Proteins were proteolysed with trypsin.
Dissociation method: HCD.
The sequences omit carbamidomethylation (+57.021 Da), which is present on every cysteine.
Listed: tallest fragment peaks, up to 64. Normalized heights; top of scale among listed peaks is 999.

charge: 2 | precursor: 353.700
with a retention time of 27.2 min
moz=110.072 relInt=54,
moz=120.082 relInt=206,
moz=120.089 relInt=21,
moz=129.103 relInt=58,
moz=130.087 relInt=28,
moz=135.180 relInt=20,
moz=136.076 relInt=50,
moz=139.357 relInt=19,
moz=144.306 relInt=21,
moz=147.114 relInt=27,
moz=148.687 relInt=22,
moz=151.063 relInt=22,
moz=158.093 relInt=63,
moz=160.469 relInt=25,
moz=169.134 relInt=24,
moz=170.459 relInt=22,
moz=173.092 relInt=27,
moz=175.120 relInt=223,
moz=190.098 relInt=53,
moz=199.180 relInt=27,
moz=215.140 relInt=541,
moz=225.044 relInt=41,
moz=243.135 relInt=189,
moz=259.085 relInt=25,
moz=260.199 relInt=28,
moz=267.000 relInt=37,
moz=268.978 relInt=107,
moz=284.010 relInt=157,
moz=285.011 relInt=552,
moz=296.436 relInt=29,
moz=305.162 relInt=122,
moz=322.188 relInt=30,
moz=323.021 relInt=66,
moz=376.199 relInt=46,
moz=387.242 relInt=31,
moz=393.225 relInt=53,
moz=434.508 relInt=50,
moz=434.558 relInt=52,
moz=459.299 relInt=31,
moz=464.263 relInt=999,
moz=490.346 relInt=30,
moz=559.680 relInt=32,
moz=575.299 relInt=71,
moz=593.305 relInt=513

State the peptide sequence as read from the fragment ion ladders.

Precursor neutral mass is 705.385 Da (m/z 353.700, charge state 2+).

y ladder as read from the C-terminus, with water plus a proton (19.018) as the base:
y1 175.120: +156.102 = R
y2 322.188: +147.068 = F
y3 393.225: +71.037 = A
y4 464.263: +71.038 = A
y5 593.305: +129.042 = E
Going from the last y ion to the whole peptide (MH+): 113.09 = L/I

Assigned peptide IEAAFR, theoretical mass 705.381 Da. Caveat: nothing in these steps tells L from I.

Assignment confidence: 0.90
Not ruled out: LEAAFR 0.05
Peak assignments for the leading candidate: 464.26 [y4], 215.14 [a2], 593.31 [y5], 175.12 [y1], 120.08 [immonium F], 243.14 [b2], 305.16 [y2-NH3], 575.30 [y5-H2O], 158.09 [y1-NH3], 393.23 [y3], 376.20 [y3-NH3], 322.19 [y2]